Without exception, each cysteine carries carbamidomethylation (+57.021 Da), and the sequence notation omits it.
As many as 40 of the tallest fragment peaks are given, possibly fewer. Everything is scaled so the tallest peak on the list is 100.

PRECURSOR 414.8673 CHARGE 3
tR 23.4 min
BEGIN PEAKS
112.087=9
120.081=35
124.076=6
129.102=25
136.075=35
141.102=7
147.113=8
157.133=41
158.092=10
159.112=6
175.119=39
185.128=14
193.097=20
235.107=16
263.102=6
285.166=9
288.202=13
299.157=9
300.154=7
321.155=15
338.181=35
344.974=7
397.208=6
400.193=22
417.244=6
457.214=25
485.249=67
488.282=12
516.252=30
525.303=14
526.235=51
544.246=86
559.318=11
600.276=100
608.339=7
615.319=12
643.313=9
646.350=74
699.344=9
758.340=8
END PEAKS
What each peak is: 175.119 -> y(1) +R, 338.181 -> y(2) +Y, 485.249 -> y(3) +F, 600.276 -> y(4) +D, 699.344 -> y(5) +V, 285.166 -> b(2) +RQ, 400.193 -> b(3) +D, 457.214 -> b(4) +G, 544.246 -> b(5) +S, 643.313 -> b(6) +V, 758.340 -> b(7) +D, 158.092 -> y(1)-NH3, 321.155 -> y(2)-NH3, 526.235 -> b(5)-H2O, 516.252 -> a(5), 615.319 -> a(6), 235.107 -> int. DF-CO, 263.102 -> int. DF, 112.087 -> Imm-R-NH3, 120.081 -> Imm-F, 136.075 -> Imm-Y
Proposed sequence: RQDGSVDFYR
Probability correct: 0.99
PTMs: none | Elemental formula: C53H79N17O18 | Theoretical neutral mass: 1241.5789 Da | Precursor error: +0.9 ppm | Bonds covered: 8 of 9 | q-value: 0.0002

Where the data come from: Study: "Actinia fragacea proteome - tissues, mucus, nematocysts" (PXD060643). The sample was obtained from Actinia fragacea. Experimental condition: material: nematocysts; extract: SDT buffer protein extract, trypsin digest. The proteins were cleaved with trypsin. Acquisition was done on Q Exactive HF.